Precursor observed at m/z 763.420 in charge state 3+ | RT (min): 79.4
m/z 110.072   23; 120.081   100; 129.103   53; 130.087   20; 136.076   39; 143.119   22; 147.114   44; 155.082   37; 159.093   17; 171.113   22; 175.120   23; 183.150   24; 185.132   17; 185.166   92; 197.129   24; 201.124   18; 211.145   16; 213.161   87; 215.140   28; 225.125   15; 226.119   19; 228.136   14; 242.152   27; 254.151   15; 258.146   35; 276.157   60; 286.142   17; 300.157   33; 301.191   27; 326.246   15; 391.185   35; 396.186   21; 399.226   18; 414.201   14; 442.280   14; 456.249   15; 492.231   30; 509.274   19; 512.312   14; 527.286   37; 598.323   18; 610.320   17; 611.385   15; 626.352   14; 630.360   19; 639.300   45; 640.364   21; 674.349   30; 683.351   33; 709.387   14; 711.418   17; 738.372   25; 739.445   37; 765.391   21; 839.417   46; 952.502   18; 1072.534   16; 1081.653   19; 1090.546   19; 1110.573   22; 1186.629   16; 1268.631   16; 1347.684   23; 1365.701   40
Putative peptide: LVIADVAGLAPGTGTLTVFTN(deam)EK, high, 99%
Mods: deamidation on N21
Calculated mass: 2287.2311 Da
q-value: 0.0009
Marked peaks:
147.114 → y1
276.157 → y2
391.185 → y3
492.231 → y4
639.300 → y5
738.372 → y6
839.417 → y7
952.502 → y8
527.286 → y9++
1110.573 → y10
1268.631 → y12
1365.701 → y13
683.351 → y13++
213.161 → b2
326.246 → b3
512.312 → b5
611.385 → b6
739.445 → b8
129.103 → y1-H2O
130.087 → y1-NH3
258.146 → y2-H2O
1347.684 → y13-H2O
674.349 → y13-H2O++
185.166 → a2
143.119 → VA-CO internal
155.082 → PG internal
171.113 → VA internal
197.129 → TL-H2O internal
201.124 → TV internal
215.140 → TL internal
226.119 → APG internal
228.136 → VAG internal
242.152 → AGL internal
286.142 → ADV internal
300.157 → IAD internal
399.226 → VIAD internal
414.201 → PGTGT internal
120.081 → immonium F

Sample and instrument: The digestion used trypsin. The peptide ions were fragmented by HCD.